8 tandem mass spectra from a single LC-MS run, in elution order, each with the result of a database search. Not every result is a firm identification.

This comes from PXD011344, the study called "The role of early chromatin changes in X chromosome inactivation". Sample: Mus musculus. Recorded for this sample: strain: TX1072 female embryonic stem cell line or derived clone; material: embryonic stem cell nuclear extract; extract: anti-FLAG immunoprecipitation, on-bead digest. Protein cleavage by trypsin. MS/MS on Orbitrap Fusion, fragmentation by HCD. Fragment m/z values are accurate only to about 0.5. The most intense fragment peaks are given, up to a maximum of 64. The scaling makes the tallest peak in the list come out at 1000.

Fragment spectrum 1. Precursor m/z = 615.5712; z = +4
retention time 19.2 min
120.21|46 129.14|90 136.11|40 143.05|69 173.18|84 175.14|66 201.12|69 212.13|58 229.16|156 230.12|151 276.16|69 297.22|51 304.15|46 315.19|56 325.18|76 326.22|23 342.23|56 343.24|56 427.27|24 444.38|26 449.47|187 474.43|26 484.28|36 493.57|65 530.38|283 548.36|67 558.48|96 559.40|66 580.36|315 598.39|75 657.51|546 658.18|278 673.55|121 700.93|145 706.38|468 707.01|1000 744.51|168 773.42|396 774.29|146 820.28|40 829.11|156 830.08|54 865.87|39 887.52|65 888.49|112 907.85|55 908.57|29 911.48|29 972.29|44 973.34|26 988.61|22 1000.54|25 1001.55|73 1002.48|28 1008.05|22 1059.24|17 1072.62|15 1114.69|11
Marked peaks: none
Candidate peptides: no peptide assigned

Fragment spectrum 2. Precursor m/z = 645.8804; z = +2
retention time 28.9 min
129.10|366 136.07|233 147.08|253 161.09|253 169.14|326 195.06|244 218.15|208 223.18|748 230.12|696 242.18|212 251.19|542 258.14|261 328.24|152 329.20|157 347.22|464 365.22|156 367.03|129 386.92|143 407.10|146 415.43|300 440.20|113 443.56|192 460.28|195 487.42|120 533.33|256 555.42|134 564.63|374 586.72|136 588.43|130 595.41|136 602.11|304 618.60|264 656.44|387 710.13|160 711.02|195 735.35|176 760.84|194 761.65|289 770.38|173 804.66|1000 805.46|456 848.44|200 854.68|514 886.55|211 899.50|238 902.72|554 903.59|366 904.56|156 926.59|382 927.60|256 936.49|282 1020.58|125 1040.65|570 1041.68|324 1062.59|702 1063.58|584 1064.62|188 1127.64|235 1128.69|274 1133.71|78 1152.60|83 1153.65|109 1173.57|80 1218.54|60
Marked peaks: 147.08 [y1], 588.43 [y5], 415.43 [y8++], 926.59 [y9], 1040.65 [y10], 1153.65 [y11], 251.19 [b2], 365.22 [b3], 129.10 [y1-H2O], 258.14 [y2-NH3], 347.22 [b3-H2O], 886.55 [b9-NH3], 1127.64 [b11-NH3], 223.18 [a2], 533.33 [a5], 927.60 [y9 iso1], 1041.68 [y10 iso1]
Candidate peptides:
#1 HINPVAASLIQK (0.95)
Precursor mass error: +0.5 ppm; Backbone bonds with an ion: 6 of 11

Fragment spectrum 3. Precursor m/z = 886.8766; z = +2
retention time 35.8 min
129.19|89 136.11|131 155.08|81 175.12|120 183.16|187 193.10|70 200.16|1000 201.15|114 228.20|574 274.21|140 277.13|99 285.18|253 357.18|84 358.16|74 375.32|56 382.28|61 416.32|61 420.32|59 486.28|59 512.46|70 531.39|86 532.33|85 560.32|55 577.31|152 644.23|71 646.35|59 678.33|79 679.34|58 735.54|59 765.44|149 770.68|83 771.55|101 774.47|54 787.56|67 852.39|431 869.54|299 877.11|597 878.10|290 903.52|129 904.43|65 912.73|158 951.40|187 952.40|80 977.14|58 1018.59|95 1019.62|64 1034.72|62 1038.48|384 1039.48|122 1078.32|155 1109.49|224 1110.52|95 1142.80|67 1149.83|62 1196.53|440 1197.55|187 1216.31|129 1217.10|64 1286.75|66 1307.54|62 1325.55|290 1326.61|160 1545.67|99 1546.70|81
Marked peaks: none
Candidate peptides: no peptide assigned

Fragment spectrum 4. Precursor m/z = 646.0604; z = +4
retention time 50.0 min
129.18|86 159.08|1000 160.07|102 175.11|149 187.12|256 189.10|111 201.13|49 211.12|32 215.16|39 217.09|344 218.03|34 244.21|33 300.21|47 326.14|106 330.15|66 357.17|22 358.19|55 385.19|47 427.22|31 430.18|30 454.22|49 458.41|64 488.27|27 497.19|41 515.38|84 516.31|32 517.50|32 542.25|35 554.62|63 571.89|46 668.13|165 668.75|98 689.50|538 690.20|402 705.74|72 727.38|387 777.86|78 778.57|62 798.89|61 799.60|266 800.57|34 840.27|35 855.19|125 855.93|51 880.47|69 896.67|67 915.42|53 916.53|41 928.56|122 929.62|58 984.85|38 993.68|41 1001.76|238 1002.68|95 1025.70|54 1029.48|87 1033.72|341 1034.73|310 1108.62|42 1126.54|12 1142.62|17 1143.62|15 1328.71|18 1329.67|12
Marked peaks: none
Candidate peptides: no reliable match

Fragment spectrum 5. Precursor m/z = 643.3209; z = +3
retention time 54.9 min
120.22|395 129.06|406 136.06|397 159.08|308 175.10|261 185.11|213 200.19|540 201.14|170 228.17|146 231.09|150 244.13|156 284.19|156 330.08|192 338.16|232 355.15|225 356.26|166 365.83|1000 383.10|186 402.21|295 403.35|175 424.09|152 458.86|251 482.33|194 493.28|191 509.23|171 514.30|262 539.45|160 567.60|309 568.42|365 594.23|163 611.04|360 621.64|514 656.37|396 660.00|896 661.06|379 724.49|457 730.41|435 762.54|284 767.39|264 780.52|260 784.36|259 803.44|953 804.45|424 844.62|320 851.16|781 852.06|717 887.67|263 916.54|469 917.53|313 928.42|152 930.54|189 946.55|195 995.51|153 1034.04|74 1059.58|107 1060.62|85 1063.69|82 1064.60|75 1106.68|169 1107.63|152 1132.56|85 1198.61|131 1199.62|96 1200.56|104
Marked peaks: none
Candidate peptides: unassigned

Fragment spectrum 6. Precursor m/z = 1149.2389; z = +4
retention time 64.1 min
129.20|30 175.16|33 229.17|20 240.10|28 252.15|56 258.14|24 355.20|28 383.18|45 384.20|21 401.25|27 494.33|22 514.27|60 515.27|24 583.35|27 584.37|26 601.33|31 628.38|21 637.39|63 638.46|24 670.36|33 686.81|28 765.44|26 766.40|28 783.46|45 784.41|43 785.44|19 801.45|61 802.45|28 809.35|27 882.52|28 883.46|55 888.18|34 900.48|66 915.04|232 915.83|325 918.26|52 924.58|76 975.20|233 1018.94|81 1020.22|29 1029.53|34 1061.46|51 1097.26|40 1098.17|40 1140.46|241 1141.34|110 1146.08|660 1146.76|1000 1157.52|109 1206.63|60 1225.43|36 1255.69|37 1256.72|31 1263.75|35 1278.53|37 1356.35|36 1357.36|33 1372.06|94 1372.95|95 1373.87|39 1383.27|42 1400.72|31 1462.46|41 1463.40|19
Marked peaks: none
Candidate peptides: not identified

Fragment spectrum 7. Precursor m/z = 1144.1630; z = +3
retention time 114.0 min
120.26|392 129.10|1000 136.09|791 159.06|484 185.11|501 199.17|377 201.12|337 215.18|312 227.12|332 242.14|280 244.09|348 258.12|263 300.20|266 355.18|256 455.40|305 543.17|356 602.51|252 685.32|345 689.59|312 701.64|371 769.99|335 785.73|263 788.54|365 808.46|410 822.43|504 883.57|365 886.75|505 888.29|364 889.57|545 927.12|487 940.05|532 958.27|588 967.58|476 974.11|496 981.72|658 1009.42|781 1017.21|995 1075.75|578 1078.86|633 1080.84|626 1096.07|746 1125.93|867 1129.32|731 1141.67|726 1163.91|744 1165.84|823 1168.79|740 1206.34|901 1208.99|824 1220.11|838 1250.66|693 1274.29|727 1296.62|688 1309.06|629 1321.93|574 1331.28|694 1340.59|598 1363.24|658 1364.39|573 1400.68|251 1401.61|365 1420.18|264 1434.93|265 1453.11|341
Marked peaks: none
Candidate peptides: unassigned

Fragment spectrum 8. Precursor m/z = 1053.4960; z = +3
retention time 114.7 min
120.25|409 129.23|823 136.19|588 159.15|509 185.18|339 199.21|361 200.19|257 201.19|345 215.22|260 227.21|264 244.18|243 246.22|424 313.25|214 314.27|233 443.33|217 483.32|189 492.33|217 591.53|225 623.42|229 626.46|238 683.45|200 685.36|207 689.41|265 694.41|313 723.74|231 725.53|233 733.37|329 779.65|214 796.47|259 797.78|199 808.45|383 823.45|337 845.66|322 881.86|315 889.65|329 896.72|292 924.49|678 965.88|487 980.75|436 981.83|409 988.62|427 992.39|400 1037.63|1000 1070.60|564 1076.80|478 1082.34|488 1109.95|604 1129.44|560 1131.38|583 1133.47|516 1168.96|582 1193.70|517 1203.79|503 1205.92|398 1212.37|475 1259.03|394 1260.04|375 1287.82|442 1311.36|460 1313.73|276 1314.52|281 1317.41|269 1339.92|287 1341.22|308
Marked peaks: none
Candidate peptides: no reliable match